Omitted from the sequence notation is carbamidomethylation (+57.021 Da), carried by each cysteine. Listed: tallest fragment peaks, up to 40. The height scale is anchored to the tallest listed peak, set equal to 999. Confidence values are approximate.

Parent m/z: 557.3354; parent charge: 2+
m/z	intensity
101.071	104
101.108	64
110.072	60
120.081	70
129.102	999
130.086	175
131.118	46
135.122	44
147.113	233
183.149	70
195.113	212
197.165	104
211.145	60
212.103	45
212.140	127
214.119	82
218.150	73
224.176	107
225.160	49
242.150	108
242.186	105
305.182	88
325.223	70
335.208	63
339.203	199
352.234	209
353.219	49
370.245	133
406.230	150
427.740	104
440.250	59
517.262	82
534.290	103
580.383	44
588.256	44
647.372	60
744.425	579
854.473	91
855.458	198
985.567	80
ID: KLQPIQTSAK
Certainty: very high, 99%
Next best: n/a
Formula: C49H88N14O15 | Monoisotopic mass: 1112.6554 Da | Residues whose order the peaks leave open: none
Peaks accounted for:
101.071,immonium Q
101.108,a1
129.102,y1-H2O
130.086,y1-NH3
147.113,y1
183.149,int(PI-CO)
211.145,int(PI)
218.150,y2
224.176,b2-H2O
225.160,b2-NH3
242.150,int(LQ)
242.186,b2
305.182,y3
339.203,int(LQP)
352.234,b3-H2O
353.219,b3-NH3
370.245,b3
406.230,y4
427.740,y8-H2O++
440.250,b8-NH3++
517.262,y5-NH3
534.290,y5
580.383,b5
647.372,y6
744.425,y7
854.473,y8-H2O
855.458,y8-NH3
985.567,y9

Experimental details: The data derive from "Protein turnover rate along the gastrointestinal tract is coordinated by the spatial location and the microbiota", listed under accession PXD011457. Derived from Mus musculus. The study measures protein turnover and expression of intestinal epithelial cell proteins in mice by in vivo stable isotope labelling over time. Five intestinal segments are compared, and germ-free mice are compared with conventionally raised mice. The sample: treatment: germ-free. Protease used: trypsin. Fragmentation technique: HCD.